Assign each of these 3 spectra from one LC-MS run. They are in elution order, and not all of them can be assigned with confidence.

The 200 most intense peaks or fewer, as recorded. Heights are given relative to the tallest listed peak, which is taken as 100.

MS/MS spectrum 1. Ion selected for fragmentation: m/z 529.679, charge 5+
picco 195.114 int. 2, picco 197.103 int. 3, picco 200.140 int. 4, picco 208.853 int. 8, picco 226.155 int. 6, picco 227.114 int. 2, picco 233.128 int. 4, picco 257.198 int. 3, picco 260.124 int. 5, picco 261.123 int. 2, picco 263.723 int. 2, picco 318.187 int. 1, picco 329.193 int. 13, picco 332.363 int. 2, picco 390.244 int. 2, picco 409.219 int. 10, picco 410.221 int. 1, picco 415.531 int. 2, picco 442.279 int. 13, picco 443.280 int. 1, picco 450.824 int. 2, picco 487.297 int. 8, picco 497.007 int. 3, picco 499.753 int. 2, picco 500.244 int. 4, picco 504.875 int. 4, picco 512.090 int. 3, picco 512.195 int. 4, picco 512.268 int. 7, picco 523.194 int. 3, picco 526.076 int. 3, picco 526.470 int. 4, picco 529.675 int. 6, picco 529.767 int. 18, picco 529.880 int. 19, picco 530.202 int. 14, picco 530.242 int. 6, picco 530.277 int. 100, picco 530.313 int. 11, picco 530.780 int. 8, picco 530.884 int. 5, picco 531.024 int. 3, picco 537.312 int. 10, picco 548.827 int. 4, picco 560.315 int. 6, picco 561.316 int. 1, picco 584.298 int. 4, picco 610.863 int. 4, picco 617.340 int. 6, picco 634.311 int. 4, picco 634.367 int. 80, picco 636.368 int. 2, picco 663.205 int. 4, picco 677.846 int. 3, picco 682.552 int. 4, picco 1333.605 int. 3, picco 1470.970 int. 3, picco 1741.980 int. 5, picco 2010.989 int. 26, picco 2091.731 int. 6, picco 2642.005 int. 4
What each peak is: none
Candidates, best first: not identified
Precursor neutral mass: 2643.359 Da

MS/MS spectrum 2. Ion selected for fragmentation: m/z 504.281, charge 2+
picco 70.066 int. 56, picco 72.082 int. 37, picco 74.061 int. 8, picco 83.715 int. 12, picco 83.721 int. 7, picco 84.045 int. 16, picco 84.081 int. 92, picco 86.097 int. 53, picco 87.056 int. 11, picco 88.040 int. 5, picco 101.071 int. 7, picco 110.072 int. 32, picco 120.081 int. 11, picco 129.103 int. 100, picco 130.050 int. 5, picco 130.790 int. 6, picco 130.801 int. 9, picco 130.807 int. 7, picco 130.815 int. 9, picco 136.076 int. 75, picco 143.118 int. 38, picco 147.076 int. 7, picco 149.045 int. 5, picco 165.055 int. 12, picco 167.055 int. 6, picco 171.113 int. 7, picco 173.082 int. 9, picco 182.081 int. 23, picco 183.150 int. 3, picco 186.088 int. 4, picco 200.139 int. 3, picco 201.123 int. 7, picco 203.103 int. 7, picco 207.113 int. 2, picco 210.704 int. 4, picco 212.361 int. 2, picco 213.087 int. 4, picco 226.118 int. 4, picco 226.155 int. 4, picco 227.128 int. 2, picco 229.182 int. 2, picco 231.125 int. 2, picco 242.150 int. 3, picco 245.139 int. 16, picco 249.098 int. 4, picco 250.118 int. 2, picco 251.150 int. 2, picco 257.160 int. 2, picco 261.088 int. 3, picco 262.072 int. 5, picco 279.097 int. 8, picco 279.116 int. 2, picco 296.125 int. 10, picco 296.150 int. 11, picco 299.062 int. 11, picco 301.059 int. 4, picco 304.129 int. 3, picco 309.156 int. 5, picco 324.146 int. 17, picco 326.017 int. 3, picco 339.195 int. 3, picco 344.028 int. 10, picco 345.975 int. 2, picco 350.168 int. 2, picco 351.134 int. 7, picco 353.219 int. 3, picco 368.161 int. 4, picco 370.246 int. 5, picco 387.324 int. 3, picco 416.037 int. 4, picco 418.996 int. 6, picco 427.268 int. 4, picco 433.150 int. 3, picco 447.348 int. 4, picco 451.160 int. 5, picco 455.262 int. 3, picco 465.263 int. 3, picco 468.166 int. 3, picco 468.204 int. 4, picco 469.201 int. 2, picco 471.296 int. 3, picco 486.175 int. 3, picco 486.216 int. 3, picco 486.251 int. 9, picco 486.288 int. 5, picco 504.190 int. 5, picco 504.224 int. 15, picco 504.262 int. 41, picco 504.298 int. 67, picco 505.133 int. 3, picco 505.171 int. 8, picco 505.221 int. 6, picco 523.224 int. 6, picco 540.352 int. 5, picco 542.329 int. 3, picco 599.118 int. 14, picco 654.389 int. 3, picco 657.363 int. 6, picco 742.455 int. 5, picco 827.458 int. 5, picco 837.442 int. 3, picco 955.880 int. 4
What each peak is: 72.082 is imm(V); 74.061 is imm(T); 84.045 is imm(Q-NH3); 84.081 is imm(K-NH3); 86.097 is imm(L/I); 87.056 is imm(N); 101.071 is imm(Q); 136.076 is imm(Y); 143.118 is a2; 171.113 is b2; 182.081 is y1; 279.097 is y2-NH3; 296.125 is y2; 370.246 is KQL internal; 427.268 is b4; 468.204 is y4; 471.296 is KQLT internal; 540.352 is b5; 837.442 is y7
Candidates, best first:
- AVKQLTANY, probability 40%
Precursor neutral mass: 1006.547 Da

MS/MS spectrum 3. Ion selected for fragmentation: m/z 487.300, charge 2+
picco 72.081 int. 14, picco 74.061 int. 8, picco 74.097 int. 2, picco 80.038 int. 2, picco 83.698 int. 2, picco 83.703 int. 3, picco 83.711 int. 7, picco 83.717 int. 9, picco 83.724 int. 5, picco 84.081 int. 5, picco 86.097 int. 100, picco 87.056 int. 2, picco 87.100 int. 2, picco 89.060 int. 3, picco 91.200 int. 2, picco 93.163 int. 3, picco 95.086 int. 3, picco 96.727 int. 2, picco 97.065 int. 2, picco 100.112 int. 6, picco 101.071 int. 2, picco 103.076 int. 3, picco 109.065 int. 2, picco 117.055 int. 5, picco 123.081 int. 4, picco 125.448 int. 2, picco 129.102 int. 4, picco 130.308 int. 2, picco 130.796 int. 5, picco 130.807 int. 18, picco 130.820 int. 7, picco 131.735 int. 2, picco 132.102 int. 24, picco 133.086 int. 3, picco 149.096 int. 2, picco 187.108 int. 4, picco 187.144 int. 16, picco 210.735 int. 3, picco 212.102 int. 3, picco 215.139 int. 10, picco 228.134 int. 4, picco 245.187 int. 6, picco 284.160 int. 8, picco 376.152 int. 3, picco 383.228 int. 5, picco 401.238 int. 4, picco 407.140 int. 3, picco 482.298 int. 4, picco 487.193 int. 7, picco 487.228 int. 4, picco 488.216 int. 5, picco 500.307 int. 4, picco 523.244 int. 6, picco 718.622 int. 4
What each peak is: 72.081 is imm(V); 74.061 is imm(T); 86.097 is imm(L/I); 87.100 is imm(L/I) iso1; 101.071 is imm(Q); 132.102 is y1; 187.108 is SV internal; 187.144 is a2; 215.139 is b2; 228.134 is VQ internal; 245.187 is y2; 284.160 is b3-H2O; 383.228 is b4-H2O; 401.238 is b4; 482.298 is b5-H2O; 500.307 is b5
Candidates, best first:
- LTSVVQTLL, probability 90%
Protein's organism: Homo sapiens | Precursor neutral mass: 972.585 Da

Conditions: organism=Homo sapiens. The study sought tumor-specific antigens for an anti-leukemia vaccine by deep profiling of MHC class I-presented peptides from primary acute myeloid leukemia samples of 19 patients. Immunopeptidomes were searched against personalized canonical proteomes derived from each patient's RNA sequencing. One patient sample was expanded as a xenograft tumor in immunodeficient mice. The sample: material: leukemic blasts; clinical group: acute myeloid leukemia; extract: MHC class I peptides. Protease treatment was omitted before the peptides were measured. Mass spectrometer used: Q Exactive HF.